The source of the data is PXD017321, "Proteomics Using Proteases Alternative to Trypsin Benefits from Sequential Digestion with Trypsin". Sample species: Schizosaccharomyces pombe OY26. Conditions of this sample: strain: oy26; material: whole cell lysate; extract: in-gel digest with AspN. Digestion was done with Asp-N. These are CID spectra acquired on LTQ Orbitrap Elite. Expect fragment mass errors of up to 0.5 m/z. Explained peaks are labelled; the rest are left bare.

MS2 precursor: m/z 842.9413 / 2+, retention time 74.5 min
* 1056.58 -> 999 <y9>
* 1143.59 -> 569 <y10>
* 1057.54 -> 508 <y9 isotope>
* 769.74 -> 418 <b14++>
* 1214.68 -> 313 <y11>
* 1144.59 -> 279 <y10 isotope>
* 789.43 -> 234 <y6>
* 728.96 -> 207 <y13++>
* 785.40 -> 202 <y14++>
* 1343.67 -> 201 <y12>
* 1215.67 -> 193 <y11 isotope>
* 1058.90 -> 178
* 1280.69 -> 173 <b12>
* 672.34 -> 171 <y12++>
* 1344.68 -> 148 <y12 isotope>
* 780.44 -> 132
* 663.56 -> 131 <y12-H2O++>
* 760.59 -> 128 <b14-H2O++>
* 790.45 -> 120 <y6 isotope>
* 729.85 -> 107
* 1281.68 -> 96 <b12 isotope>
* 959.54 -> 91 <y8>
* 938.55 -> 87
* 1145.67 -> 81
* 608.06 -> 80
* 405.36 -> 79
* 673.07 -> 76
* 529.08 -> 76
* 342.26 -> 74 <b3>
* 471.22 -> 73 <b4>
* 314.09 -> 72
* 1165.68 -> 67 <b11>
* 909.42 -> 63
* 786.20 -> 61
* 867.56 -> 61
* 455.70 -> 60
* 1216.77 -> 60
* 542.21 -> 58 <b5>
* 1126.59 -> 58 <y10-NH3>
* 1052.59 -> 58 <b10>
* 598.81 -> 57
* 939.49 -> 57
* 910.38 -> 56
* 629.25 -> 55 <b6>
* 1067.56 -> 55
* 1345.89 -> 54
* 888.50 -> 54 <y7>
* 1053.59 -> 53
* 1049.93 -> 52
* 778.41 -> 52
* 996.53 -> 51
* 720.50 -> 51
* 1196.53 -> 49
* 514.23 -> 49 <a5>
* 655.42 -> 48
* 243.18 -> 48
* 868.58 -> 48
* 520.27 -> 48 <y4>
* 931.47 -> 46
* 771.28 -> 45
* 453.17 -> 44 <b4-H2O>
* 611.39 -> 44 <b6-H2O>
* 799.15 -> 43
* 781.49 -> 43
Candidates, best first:
  DLIEASPAVRLDKEE (99%)
Modified residues: none
Formula: C72H121N19O27
Theoretical neutral mass: 1683.8679 Da
Share of listed intensity explained: 73%
Backbone bonds with an ion: 13 of 14
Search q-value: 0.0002
Species: Schizosaccharomyces pombe
Observed mass: 1683.868 Da
Order not fixed by the main ion series: K13-E14